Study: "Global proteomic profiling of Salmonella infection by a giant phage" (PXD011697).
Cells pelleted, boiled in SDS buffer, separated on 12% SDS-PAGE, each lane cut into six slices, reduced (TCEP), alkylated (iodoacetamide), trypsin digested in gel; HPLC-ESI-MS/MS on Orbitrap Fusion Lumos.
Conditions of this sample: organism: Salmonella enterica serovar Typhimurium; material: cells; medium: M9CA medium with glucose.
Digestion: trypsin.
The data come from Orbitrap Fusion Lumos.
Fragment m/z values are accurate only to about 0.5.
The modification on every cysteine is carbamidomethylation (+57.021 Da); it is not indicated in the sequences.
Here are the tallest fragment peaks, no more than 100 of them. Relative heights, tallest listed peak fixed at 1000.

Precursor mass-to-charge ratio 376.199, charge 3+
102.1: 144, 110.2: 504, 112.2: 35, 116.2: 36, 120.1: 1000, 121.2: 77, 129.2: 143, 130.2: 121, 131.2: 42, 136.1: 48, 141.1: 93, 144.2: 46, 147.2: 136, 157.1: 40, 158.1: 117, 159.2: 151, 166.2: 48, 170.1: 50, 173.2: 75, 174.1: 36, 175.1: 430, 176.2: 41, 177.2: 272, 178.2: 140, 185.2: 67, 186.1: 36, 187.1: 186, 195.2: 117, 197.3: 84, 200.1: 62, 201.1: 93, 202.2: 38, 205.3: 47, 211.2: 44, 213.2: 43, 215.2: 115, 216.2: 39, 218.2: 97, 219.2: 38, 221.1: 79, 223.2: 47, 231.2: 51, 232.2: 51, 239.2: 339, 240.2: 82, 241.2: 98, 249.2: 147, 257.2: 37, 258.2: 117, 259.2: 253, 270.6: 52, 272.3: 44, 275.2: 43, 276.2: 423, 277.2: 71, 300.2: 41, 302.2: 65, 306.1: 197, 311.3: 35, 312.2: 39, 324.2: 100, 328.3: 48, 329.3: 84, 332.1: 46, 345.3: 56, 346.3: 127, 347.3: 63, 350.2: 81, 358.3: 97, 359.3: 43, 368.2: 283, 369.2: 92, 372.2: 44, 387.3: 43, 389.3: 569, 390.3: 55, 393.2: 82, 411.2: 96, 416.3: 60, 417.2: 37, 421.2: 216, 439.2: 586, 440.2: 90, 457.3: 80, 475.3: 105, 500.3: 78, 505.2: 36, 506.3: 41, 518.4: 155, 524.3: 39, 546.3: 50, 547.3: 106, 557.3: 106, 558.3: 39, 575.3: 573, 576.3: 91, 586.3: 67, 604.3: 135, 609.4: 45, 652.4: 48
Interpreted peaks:
  110.2 immonium H
  120.1 b(2)^2+
  158.1 y(1)-NH3
  175.1 y(1)
  195.2 y(3)^2+
  221.1 b(2)-H2O
  239.2 b(2)
  258.2 y(2)-H2O
  259.2 y(2)-NH3
  276.2 y(2)
  350.2 b(3)-H2O
  368.2 b(3)
  369.2 b(3) 13C
  389.3 y(3)
  390.3 y(3) 13C
  411.2 a(4)
  421.2 b(4)-H2O
  439.2 b(4)
  440.2 b(4) 13C
  500.3 y(4)-H2O
  518.4 y(4)
  575.3 y(5)
  576.3 y(5) 13C
  609.4 b(6)
ID: HTEALGELTR (confidence 0.50); HTEALGEITR (confidence 0.50)
Leucine and isoleucine cannot be told apart here.
Observed mass: 1125.575 Da